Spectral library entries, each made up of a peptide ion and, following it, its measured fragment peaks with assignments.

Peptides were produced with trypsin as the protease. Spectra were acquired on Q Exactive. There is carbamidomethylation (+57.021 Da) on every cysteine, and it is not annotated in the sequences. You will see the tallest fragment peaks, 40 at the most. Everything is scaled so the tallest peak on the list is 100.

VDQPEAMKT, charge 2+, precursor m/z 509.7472
72.082 100 immonium V
72.792 4
74.061 11 immonium T
84.045 21 immonium E-H2O
84.081 24 immonium K-NH3
86.097 51
101.072 71 immonium Q
102.056 18 y1-H2O
110.072 22
120.066 5 y1
120.081 6
129.103 80
130.087 6
133.061 4
136.076 9
147.113 12
169.097 9
175.119 16
187.108 14 a2
201.123 43
215.103 20 b2
227.066 4
227.103 4
244.093 16
248.161 17 y2
260.143 12
262.151 5
298.097 4
298.140 27 int PEA
304.330 10
338.135 4
343.161 5 b3
369.225 5
429.181 13 int PEAM
450.238 6 y4
557.275 6 int PEAMK
676.334 23 y6
681.263 5
787.366 10 y7-NH3
919.420 4 y8
Assignment confidence: very strong, 99%

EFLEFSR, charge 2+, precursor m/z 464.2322
70.066 12
72.082 7
84.045 4 immonium E-H2O
84.081 5
86.097 100 immonium L/I
102.055 8 a1
110.072 3
120.081 27 immonium F
129.102 5
130.065 3
130.086 3
132.081 2
136.076 6
147.113 5
158.093 3 y1-NH3
159.092 6
170.060 7
175.119 12 y1
186.092 2
199.181 2
204.372 4
204.379 5
204.385 2
215.139 5 int LE-CO
231.113 18
233.165 5
243.134 7 int LE
245.124 4 y2-NH3
246.181 2
249.123 23 a2
259.108 3 b2-H2O
262.151 9 y2
277.119 4 b2
361.025 4
372.191 2 b3-H2O
392.193 3 y3-NH3
409.219 29 y3
520.251 9 y4-H2O
538.262 26 y4
651.346 18 y5
Assignment confidence: very strong, 99%

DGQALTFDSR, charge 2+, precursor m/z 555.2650
84.045 26 immonium Q-NH3
84.082 6
86.097 35 immonium L/I
88.040 10 a1
101.072 73 immonium Q
110.072 5
120.081 8 immonium F
127.050 9
129.066 7
129.103 5
136.076 7
145.061 12 a2
157.134 12 int AL-CO
158.093 6 y1-NH3
171.077 7
172.072 17
173.056 31 b2
173.129 5
175.119 19 y1
185.129 8 int AL
186.088 11 int GQ
189.087 5
190.082 28
204.354 7
217.082 9
257.124 6 int GQA
262.151 100 y2
283.104 19 b3-H2O
301.114 48 b3
327.130 7
354.141 6 b4-H2O
372.152 21 b4
377.178 8 y3
440.215 6
524.247 14 y4
625.295 61 y5
720.368 5 y6-H2O
738.379 48 y6
791.407 5 y7-H2O
809.416 53 y7
Assignment confidence: very strong, 99%

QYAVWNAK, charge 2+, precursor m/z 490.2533
70.066 7
72.082 79 immonium V
84.045 11 immonium Q-NH3
84.082 17 immonium K-NH3
86.097 15
101.072 13 a1
129.103 24 y1-H2O
130.087 12 y1-NH3
133.043 27
136.076 23 immonium Y
143.118 100 int AV-CO
147.113 24 y1
159.092 14 immonium W
171.113 20 int AV
175.119 13
185.056 8
204.837 6
218.150 22 y2
230.060 9
234.023 7
246.124 22
247.108 35
264.134 14 a2
274.119 13 b2-H2O
276.065 11
301.130 11 int WN
315.166 8 y3-NH3
332.193 19 y3
336.037 7
345.155 11 b3-H2O
346.140 6 b3-NH3
444.224 13 b4-H2O
501.246 8 y4-NH3
518.273 42 y4
533.284 81
617.341 16 y5
648.311 8 b5
688.378 21 y6
744.347 7 b6-H2O
808.342 15
Assignment confidence: very strong, 99%

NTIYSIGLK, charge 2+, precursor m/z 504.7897
70.066 23
72.082 44
74.061 12 immonium T
84.045 8
84.081 15 immonium K-NH3
86.097 100 immonium L/I
87.056 18 a1
88.040 12
120.081 16
129.066 8
129.102 35 y1-H2O
130.086 10 y1-NH3
136.076 22 immonium Y
143.082 18
147.113 23 y1
169.097 7
171.076 20
186.124 8
187.144 12
188.103 34 a2
197.128 11
198.087 11 b2-H2O
200.139 8
204.150 13
204.156 20
204.161 11
216.098 20 b2
283.176 10
284.160 9
299.061 6
304.342 6
311.171 7 b3-H2O
317.218 26 y3
430.302 7 y4
517.334 17 y5
519.277 7
632.361 4
680.398 47 y6
749.361 14
793.482 23 y7
Assignment confidence: very strong, 99%

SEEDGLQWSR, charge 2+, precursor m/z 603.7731
84.045 7 immonium E-H2O
86.097 32 immonium L/I
87.056 2
101.071 6 immonium Q
102.055 20 immonium E
110.072 4
126.055 16
129.102 5
131.118 3
136.076 5
143.118 5 int GL-CO
154.050 23
158.092 2 y1-NH3
171.077 21
171.113 5 int GL
172.060 5
175.119 18 y1
189.087 100 a2
199.072 9 b2-H2O
204.292 14
217.082 70 b2
241.082 5
242.150 2 int LQ
245.077 2 int ED
262.151 25 y2
302.098 4 int EDG
328.113 6 b3-H2O
346.124 3 b3
351.166 3
369.176 5
413.130 3
431.204 4 y3-NH3
448.230 29 y3
559.261 7 y4-NH3
576.289 29 y4
689.373 6 y5
746.395 40 y6
861.422 37 y7
972.453 7 y8-H2O
990.464 43 y8
Assignment confidence: very strong, 99%